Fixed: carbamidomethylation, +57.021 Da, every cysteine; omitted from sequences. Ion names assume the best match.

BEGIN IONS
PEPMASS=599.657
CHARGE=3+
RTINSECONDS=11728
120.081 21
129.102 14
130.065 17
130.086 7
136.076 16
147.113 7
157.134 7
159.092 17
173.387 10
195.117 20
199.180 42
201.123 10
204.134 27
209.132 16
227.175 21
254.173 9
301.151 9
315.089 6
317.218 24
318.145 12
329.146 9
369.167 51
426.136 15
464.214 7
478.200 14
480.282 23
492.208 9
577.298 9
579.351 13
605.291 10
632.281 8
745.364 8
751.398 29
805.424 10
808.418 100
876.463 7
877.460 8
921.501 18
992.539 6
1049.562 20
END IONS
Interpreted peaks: 147.113 = y1; 204.134 = y2; 317.218 = y3; 480.282 = y4; 579.351 = y5; 751.398 = y7; 808.418 = y8; 921.501 = y9; 992.539 = y10; 1049.562 = y11; 227.175 = b2; 805.424 = b7; 876.463 = b8; 129.102 = y1-H2O; 130.086 = y1-NH3; 199.180 = a2; 201.123 = int. IS; 329.146 = int. GGDV; 120.081 = imm(F); 136.076 = imm(Y); 159.092 = imm(W); 877.460 = b8 isotope
ID: IISTFWGALGGDVYLGK - confident
Chemical formula: C86H129N19O23 | Calculated mass: 1795.9509 Da | Bond coverage: 11 of 16 | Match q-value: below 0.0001 | Observed mass: 1795.949 Da | Stretches of unproven order: S3-W6, G11-D12

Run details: Sample conditions: organism: human gut microbiota; material: fecal microbes (stool). The digestion used trypsin. Recorded with HCD fragmentation (instrument: Orbitrap Fusion).